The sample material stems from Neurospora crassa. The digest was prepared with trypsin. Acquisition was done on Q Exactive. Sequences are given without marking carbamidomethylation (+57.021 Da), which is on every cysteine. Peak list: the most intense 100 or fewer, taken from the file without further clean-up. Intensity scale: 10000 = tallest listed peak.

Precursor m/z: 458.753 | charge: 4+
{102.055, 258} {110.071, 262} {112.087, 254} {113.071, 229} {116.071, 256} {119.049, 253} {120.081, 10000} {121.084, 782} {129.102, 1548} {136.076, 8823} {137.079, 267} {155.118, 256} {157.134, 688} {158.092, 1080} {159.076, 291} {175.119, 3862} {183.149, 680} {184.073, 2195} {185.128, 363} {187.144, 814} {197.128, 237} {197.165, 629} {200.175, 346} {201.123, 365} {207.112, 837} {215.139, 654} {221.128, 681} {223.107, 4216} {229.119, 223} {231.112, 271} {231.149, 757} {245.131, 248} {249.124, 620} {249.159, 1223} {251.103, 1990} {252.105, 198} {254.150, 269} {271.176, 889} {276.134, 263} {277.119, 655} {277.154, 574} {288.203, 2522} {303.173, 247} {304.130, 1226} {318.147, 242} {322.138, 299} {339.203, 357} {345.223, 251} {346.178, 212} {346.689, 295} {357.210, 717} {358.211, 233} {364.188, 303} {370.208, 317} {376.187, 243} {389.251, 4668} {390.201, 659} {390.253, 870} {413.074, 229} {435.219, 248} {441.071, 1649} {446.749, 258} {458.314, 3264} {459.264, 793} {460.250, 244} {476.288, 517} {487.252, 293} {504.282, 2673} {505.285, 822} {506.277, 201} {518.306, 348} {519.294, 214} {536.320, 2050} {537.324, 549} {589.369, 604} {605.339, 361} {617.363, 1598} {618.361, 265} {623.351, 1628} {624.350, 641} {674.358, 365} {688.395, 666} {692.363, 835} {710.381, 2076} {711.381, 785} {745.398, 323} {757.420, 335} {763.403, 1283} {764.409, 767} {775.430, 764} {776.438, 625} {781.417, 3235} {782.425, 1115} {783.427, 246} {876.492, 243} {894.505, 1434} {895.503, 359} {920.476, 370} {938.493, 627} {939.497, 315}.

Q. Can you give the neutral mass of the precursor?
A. (m/z − 1.00728) × 4 = 1830.983 Da.

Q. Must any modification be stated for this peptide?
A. No reportable modification.

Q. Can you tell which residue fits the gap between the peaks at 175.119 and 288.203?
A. A residue mass of 113.084, that of leucine or isoleucine (L/I), matches the observed gap of 113.084.

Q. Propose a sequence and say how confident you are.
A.
#1 KVEFLASYLASSFTLR [99%]

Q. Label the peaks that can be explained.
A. immonium E at 102.055, immonium R-NH3 at 112.087, immonium F at 120.081, immonium F iso1 at 121.084, immonium Y at 136.076, immonium Y iso1 at 137.079, internal-LA-CO at 157.134, y1-NH3 at 158.092, internal-AS at 159.076, y1 at 175.119, internal-LA at 185.128, internal-TL-CO at 187.144, internal-TL-H2O at 197.128, a2 at 200.175, internal-VE-CO at 201.123, internal-TL at 215.139, internal-FT-CO at 221.128, internal-SY-CO at 223.107, internal-VE at 229.119, internal-FT-H2O at 231.112, internal-FT at 249.124, internal-YL-CO at 249.159, internal-SY at 251.103, internal-SY iso1 at 252.105, y2-NH3 at 271.176, internal-EF at 277.119, internal-YL at 277.154, y2 at 288.203, y5-H2O²⁺ at 303.173, internal-ASY-H2O at 304.130, internal-ASY at 322.138, b3-H2O at 339.203, internal-SYL-H2O at 346.178, y6-H2O²⁺ at 346.689, b3 at 357.210, b3 iso1 at 358.211, internal-SYL at 364.188, internal-VEF at 376.187, y3 at 389.251, internal-EFL at 390.201, y3 iso1 at 390.253, a4 at 476.288, b4-NH3 at 487.252, b4 at 504.282, b4 iso1 at 505.285, y4-H2O at 518.306, y4-NH3 at 519.294, y4 at 536.320, y4 iso1 at 537.324, a5 at 589.369, b11²⁺ at 605.339, b5 at 617.363, b5 iso1 at 618.361, y5 at 623.351, y5 iso1 at 624.350, b6 at 688.395, y6-H2O at 692.363, y6 at 710.381, y6 iso1 at 711.381, b7-H2O at 757.420, y7-H2O at 763.403, y7-H2O iso1 at 764.409, b7 at 775.430, b7 iso1 at 776.438, y7 at 781.417, y7 iso1 at 782.425, y7 iso2 at 783.427, y8-H2O at 876.492, y8 at 894.505, y8 iso1 at 895.503, b8-H2O at 920.476, b8 at 938.493, b8 iso1 at 939.497

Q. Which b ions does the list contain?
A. b3, b4, b5, b6, b7, b8 and b11.

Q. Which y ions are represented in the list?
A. y1, y2, y3, y4, y5, y6, y7 and y8.